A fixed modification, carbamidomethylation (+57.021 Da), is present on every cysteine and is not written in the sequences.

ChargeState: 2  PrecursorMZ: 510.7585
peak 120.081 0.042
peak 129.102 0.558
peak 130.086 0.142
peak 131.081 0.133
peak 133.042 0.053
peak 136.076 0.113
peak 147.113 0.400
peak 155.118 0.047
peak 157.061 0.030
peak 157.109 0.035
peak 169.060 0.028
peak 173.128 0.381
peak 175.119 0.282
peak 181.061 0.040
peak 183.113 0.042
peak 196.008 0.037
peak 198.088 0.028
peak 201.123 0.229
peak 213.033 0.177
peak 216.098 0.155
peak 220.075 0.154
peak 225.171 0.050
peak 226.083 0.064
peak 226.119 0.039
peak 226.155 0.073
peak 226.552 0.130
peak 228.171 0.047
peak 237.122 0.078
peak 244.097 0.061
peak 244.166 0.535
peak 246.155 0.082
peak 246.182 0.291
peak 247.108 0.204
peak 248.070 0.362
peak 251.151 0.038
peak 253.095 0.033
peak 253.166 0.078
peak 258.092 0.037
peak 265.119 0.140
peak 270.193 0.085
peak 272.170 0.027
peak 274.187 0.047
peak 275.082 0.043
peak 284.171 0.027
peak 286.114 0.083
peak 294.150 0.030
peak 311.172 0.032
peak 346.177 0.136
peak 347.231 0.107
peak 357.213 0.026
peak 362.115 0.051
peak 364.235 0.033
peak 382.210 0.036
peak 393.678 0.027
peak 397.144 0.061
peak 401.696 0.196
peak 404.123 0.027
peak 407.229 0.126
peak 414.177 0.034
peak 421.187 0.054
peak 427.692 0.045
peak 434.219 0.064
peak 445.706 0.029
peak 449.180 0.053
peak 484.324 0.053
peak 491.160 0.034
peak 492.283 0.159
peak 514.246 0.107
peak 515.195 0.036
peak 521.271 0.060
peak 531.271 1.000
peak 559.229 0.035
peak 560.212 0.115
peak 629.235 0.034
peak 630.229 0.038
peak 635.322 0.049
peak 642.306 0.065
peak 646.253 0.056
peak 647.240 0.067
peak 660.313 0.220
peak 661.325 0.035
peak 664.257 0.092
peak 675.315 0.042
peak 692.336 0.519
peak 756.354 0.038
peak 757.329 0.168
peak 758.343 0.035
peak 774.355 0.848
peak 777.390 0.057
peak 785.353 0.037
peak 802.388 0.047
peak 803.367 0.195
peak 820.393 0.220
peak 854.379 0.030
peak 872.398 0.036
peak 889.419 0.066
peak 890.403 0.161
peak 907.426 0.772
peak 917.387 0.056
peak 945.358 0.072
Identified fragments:
y1-H2O: 129.102
y1-NH3: 130.086
Y immonium: 136.076
y1: 147.113
a2: 173.128
b2-H2O: 183.113
b2: 201.123
y2-H2O: 226.155
y2: 244.166
int(GNN): 286.114
b3-H2O: 311.172
y3: 407.229
y8-NH3^2: 445.706
int(GNNY): 449.180
y4: 521.271
y6-NH3: 675.315
y6: 692.336
y7-NH3: 803.367
y7: 820.393
y8-H2O: 889.419
y8-NH3: 890.403
y8: 907.426
What it could be:
- ISQGNNYPK, probability 99%
PTMs: none; Elemental formula: C44H69N13O15; Theoretical neutral mass: 1019.5036 Da; Error: -1.1 ppm; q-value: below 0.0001; Protein match: C-terminal processing peptidase (Ferpe_1946, H9UEQ2); Location: 276-284; Neutral mass: 1019.502 Da; Specificity: one end was not made by the enzyme; Residues the ladder does not order: G4-N5

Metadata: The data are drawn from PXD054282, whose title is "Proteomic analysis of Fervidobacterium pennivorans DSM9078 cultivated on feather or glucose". In terms of species, the sample is from Fervidobacterium pennivorans DSM 9078. Conditions of this sample: strain: DSM 9078; genome: CP003260. Digestion enzyme: trypsin. These spectra were measured on Orbitrap Exploris 480.